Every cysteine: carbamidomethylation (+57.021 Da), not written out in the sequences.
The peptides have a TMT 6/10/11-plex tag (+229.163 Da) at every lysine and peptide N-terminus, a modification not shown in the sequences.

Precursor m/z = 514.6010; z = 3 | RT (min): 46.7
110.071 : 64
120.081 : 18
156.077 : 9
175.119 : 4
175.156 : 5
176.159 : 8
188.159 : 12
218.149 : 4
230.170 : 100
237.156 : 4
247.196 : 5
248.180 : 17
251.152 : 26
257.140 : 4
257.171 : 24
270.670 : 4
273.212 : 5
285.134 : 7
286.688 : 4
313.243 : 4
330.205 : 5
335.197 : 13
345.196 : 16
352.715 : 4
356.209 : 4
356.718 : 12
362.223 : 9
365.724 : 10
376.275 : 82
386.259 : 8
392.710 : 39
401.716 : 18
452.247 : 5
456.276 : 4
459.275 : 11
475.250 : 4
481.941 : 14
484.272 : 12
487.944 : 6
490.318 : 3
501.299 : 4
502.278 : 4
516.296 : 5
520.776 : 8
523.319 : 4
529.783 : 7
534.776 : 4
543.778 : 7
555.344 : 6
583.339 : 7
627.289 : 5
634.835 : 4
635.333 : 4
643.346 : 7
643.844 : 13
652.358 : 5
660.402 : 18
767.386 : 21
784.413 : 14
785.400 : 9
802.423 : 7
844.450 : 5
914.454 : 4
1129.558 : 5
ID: DRVS(ph)DFHK (firm)
Chemical formula: C59[13C]8H107N16[15N]2O21P; Calculated monoisotopic mass: 1540.7805 Da; Mass error: +0.4 ppm; Backbone bonds with an ion: 5 of 7; Species: Homo sapiens; Measured neutral mass: 1540.781 Da; Order taken from the database: V3-D5
Peak assignments: imm H at 110.071; imm F at 120.081; whole tag at 230.170; b2 2+ at 251.152; FH-CO internal at 257.140; y2 2+ at 257.171; FH internal at 285.134; b4-H3PO4 2+ at 335.197; b1 at 345.196; y1 at 376.275; b5-H3PO4 2+ at 392.710; prec-H3PO4 3+ at 481.941; b2-NH3 at 484.272; b2 at 501.299; b7-H3PO4 2+ at 534.776; b3-NH3 at 583.339; y3 at 660.402; b5-H3PO4 at 784.413; y5-H3PO4 at 844.450

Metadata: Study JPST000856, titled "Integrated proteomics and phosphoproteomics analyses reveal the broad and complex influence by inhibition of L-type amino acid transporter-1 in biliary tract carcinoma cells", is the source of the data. Species: Homo sapiens. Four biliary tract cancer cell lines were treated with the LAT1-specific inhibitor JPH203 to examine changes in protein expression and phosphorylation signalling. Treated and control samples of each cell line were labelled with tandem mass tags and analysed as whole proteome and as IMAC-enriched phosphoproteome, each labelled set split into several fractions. Experimental condition: strain: KKU-100; material: biliary tract cancer cells; extract: IMAC phosphopeptide enrichment. Digestion of the proteins employed trypsin. The experiment used Q Exactive as its mass spectrometer.